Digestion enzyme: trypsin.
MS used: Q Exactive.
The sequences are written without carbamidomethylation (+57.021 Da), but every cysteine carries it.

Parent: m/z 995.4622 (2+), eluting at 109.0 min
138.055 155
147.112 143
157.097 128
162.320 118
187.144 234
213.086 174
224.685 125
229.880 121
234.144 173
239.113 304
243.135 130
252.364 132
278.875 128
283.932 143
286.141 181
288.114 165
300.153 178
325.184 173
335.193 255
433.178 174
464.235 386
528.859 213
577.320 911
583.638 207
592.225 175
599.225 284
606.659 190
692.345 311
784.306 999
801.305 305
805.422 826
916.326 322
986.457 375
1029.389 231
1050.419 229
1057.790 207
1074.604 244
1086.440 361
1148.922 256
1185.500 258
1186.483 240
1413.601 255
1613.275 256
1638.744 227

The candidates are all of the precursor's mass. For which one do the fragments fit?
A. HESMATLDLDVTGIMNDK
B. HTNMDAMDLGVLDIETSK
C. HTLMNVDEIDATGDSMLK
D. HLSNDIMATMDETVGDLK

Option: B; peptide: HTNMDAMDLGVLDIETSK.

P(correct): 0.99
Peak labels: 147.11 (y1); 157.10 (internal GV); 234.14 (y2); 239.11 (b2); 243.14 (internal IE); 286.14 (internal DLG); 335.19 (y3); 464.24 (y4); 577.32 (y5); 599.23 (b5); 692.35 (y6); 801.31 (b7); 805.42 (y7); 916.33 (b8); 986.46 (precursor-H2O^2); 1074.60 (y10); 1086.44 (b10); 1185.50 (b11); 1413.60 (b13)